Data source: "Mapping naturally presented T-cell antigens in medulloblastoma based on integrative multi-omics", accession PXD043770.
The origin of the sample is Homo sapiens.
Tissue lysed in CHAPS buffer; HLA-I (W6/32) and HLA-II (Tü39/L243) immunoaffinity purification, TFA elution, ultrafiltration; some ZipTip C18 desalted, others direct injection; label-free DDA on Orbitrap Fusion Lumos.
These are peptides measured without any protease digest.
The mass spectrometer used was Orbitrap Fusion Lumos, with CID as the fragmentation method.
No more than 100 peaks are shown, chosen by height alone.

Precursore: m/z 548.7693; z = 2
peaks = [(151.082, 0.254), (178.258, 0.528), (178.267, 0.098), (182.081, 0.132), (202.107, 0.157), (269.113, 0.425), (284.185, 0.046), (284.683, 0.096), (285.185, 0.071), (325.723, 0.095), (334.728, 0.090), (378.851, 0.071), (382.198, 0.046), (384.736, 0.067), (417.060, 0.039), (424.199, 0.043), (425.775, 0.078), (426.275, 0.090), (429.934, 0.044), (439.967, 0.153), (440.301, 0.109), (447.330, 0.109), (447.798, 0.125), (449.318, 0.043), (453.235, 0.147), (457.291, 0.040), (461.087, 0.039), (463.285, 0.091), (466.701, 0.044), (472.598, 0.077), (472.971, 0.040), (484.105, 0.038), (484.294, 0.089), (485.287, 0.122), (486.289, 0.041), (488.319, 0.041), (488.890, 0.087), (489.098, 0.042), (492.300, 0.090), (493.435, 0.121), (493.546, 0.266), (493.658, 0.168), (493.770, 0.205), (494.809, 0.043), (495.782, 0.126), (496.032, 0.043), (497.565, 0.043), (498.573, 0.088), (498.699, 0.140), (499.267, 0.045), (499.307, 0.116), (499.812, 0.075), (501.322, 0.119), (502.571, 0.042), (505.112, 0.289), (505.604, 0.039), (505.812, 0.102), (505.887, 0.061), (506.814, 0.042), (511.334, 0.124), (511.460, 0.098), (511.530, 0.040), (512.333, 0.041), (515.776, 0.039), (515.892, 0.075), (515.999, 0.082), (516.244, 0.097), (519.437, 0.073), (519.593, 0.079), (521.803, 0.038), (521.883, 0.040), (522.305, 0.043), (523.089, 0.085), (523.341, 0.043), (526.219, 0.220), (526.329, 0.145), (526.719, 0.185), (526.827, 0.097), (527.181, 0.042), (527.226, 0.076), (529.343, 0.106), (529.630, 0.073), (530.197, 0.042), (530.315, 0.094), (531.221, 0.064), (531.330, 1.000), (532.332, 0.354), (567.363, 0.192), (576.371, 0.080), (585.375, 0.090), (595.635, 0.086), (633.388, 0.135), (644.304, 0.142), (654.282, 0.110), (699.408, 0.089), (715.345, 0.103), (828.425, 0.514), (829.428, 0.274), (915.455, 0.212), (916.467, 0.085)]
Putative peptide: SLWEQALSY [99%]
Modifications: none; Molecular formula: C51H73N11O16; Monoisotopic mass: 1095.5237 Da; Mass error: +0.3 ppm; Matched intensity: 18%; Bonds covered: 5 of 8; From protein: Vacuolar protein sorting-associated protein 11 homolog (VPS11, Q9H270); Observed mass: 1095.524 Da; Order not shown by the fragments: S1-E4
Fragment assignments: b7 828.43 | y2 269.11 | b7 isotope 829.43 | b8 915.46 | y4 453.24 | b5 644.30 | y1 182.08 | b6 715.35 | b4 516.24 | b8 isotope 916.47 | y3 382.20